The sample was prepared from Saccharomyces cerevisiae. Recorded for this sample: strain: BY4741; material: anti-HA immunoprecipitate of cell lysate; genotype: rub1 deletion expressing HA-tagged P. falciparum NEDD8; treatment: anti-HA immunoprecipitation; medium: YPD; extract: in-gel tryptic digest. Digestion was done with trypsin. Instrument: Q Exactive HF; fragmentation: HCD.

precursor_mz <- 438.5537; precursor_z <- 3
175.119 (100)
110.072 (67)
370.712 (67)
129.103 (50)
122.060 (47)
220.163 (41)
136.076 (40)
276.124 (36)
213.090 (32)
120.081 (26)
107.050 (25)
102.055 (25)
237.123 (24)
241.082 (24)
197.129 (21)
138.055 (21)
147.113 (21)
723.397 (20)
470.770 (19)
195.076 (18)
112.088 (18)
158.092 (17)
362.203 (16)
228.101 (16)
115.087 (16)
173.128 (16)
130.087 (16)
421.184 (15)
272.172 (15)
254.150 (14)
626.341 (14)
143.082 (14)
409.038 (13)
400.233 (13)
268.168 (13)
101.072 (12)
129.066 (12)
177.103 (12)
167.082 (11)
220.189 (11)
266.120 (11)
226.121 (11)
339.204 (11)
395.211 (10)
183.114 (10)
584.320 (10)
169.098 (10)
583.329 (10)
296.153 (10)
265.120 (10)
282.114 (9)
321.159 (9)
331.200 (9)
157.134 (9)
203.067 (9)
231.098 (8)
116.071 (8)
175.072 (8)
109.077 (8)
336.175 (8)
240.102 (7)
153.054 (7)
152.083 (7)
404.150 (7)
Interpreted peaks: imm(Q) 101.072, a1 102.055, imm(R-NH3) 112.088, y1-NH3 158.092, y1 175.119, a2 231.098, b2-H2O 241.082, y6-NH3++ 362.203, y6++ 370.712, y3 400.233, y8++ 470.770, y5-NH3 626.341, y6-NH3 723.397
Peptide matches: {"EEDSIPSRPQR": "90%"}
Mass error: +1.6 ppm
Matched intensity: 29%
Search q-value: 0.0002
From protein: Protein FMP42 (FMP42, Q04991)
Protein positions: 256-266
Species: Saccharomyces cerevisiae